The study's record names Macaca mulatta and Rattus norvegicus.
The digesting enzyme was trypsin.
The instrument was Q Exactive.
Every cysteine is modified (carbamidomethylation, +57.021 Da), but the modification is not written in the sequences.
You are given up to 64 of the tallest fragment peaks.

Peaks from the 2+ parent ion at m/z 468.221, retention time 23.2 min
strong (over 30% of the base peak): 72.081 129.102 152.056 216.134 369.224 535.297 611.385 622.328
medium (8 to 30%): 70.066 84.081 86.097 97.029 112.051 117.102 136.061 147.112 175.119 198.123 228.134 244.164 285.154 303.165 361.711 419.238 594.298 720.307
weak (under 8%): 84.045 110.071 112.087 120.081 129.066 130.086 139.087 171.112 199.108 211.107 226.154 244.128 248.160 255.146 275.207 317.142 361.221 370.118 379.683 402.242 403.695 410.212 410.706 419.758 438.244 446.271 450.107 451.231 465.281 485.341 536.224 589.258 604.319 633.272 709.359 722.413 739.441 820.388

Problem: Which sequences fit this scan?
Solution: {"SKSPS(ph)PPR": "confident, 99%"}

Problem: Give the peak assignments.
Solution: imm(P) (70.066) | imm(K-NH3) (84.081) | imm(R-NH3) (112.087) | y1 (175.119) | b2-H2O (198.123) | b2-NH3 (199.108) | b2 (216.134) | y2-NH3 (255.146) | b3-H2O (285.154) | b3 (303.165) | y5++ (317.142) | y3 (369.224) | y4-H3PO4 (438.244) | y5-H3PO4 (535.297) | y4 (536.224) | y6-H3PO4 (622.328) | y5 (633.272) | y6 (720.307)

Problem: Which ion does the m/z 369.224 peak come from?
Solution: Identity of m/z 369.224: y3 - the last 3 residues (PPR), charge 1+.

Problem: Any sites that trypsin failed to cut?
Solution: 1; cleavage was missed after K2.

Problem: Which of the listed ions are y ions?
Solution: y1, y3, y4, y5 and y6.